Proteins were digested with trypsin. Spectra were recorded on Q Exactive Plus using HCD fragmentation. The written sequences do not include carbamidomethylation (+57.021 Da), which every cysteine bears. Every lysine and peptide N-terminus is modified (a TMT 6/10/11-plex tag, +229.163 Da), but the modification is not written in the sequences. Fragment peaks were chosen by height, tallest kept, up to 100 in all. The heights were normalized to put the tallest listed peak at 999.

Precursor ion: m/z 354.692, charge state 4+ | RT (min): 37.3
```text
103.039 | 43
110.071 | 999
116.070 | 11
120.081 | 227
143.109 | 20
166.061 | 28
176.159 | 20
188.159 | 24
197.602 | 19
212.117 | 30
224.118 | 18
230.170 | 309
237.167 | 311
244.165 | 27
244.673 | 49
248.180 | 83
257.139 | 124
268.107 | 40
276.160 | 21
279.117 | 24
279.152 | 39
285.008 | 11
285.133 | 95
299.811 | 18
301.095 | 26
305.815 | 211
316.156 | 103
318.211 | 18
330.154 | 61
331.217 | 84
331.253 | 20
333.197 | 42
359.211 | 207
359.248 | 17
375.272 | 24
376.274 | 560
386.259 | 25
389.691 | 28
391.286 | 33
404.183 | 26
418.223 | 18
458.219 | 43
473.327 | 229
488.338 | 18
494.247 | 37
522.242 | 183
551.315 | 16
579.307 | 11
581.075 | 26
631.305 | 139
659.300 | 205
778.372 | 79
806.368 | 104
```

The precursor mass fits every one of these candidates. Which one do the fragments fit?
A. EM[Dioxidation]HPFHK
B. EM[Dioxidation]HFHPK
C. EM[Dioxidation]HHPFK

B

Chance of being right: 90%
Labelled peaks:
| m/z | ion |
|---|---|
| 110.071 | H immonium |
| 376.274 | y1 |
| 237.167 | y2++ |
| 230.170 | whole tag |
| 473.327 | y2 |
| 120.081 | F immonium |
| 359.211 | b1 |
| 659.300 | b3 |
| 522.242 | b2 |
| 631.305 | a3 |
| 257.139 | int HF-CO |
| 806.368 | b4 |
| 285.133 | int HF |
| 331.217 | a1 |
| 778.372 | a4 |
| 330.154 | b3++ |
| 494.247 | a2 |
| 301.095 | int M[Dioxidation]H |
| 359.248 | y1-NH3 |